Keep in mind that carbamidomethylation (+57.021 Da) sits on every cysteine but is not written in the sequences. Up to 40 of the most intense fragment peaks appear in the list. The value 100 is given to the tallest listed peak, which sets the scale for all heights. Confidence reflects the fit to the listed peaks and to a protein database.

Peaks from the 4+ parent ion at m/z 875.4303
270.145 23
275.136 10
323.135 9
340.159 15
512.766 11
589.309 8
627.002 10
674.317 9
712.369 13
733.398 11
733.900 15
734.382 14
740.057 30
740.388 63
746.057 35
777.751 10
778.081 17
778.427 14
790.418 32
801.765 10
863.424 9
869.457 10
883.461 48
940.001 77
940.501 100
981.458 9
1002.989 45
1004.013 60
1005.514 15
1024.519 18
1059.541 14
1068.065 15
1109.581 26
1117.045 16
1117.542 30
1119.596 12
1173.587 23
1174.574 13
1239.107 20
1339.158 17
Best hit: SSLYSTAIAQMLDIPVFHVNGDDPEACVHIAK (prob. 60%)
Precursor neutral mass: 3497.692 Da
Assignments: 270.145 b3-H2O, 512.766 y9++, 1002.989 y18++, 1117.045 y20++, 1117.542 y20++ isotope, 1173.587 y21++, 1239.107 y22++

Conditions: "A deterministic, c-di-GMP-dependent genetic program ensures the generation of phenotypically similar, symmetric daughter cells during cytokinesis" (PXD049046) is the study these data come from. Sample origin: Myxococcus xanthus. The digestion used trypsin. Fragmentation was carried out by HCD, with Orbitrap Exploris 480 as the instrument.